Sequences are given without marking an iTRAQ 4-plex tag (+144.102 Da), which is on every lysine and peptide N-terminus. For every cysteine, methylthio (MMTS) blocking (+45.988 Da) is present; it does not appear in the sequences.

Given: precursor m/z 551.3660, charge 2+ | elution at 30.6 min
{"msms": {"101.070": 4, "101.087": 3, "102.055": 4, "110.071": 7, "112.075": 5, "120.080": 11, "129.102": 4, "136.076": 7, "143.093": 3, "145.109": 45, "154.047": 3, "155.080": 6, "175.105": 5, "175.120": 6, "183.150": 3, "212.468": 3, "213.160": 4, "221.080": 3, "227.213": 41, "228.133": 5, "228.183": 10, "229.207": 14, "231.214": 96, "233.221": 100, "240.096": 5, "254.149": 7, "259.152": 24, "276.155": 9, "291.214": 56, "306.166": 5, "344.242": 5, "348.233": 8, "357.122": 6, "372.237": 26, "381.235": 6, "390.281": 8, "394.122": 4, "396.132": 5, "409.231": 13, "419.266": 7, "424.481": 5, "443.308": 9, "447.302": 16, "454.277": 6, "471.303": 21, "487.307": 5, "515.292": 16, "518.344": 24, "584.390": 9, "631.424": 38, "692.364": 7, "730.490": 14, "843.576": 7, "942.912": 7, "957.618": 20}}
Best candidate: NLVLAGVK (prob. 0.99)
Modified residues: only the fixed ones
Theoretical neutral mass: 1100.7161 Da
Precursor mass error: +1.2 ppm
Interpreted peaks:
145.109,cleaved tag
228.133,internal-AGV
259.152,b1
291.214,y1
344.242,a2
372.237,b2
390.281,y2
443.308,a3
447.302,y3
454.277,b3-NH3
471.303,b3
518.344,y4
584.390,b4
631.424,y5
730.490,y6
843.576,y7

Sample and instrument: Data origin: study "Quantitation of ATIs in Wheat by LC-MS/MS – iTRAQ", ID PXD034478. The study's record names Triticum aestivum and Triticum turgidum subsp. durum. Sample details: material: wholemeal flour (grain); extract: total extractable protein (50% 1-propanol, Tris-HCl, DTT), tryptic peptides; itraq mix: control cultivar (114, 116) and ATI-silenced line (115, 117). For digestion, trypsin was used. Acquisition instrument: Q Exactive HF.